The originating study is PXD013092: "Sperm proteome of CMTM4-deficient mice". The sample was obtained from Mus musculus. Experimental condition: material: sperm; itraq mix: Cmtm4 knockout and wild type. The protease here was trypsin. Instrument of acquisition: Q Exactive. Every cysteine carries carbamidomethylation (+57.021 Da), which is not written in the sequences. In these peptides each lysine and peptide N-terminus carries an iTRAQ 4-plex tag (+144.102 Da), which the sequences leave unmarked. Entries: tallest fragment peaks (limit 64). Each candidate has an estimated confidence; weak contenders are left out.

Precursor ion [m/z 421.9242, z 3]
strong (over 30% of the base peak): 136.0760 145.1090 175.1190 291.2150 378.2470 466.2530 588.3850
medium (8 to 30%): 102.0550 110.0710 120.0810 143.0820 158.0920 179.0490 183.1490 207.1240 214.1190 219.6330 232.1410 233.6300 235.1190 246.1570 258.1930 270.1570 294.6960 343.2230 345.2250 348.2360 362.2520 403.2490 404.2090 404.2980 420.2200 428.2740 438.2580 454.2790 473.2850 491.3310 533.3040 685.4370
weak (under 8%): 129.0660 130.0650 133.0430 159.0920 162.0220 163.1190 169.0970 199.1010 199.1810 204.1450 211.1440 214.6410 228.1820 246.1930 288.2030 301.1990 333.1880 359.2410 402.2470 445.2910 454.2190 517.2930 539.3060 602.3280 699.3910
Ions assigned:
y1 +K	291.2150
y2 +S	378.2470
y3 +L	491.3310
y4 +P	588.3850
y4(2+)	294.6960
y5 +P	685.4370
y5(2+)	343.2230
b1 +S	232.1410
b3 +PH	466.2530
b3(2+)	233.6300
a1	204.1450
a2	301.1990
a3	438.2580
Imm-H	110.0710
tag ion	145.1090
Assignment: SPHLPPLSK
Match probability: 0.90
PTMs: only the fixed ones; From protein: OCIA domain-containing protein 2 (Ociad2, Q9D8W7); Position in protein: 13-21; Residues whose order the peaks leave open: P2-H3